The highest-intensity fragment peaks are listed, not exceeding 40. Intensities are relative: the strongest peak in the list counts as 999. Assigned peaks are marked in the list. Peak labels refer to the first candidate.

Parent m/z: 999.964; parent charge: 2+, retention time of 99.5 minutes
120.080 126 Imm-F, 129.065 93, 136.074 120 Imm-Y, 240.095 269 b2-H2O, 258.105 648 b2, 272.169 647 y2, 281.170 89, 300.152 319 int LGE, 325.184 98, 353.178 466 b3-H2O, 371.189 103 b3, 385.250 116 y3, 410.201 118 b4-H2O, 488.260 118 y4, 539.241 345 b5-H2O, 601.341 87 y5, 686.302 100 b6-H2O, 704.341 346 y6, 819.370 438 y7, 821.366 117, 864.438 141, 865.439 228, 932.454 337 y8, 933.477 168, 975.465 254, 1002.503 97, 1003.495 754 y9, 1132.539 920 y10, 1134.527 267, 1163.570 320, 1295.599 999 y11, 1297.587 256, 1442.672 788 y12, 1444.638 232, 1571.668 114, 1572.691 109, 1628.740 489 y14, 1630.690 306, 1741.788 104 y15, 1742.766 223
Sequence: EQLGEFYEALDCLCIPR
P(correct): 99%
Bonds covered: 13 of 16
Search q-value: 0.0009
Order taken from the database: E1-Q2, G4-E5, P16-R17

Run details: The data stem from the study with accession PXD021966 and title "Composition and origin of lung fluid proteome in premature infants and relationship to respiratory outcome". The specimen is from Homo sapiens. Sample conditions: material: tracheal aspirate; clinical group: intubated premature infant with lung injury. Protein cleavage by trypsin. Acquisition details: instrument Q Exactive, fragmentation HCD.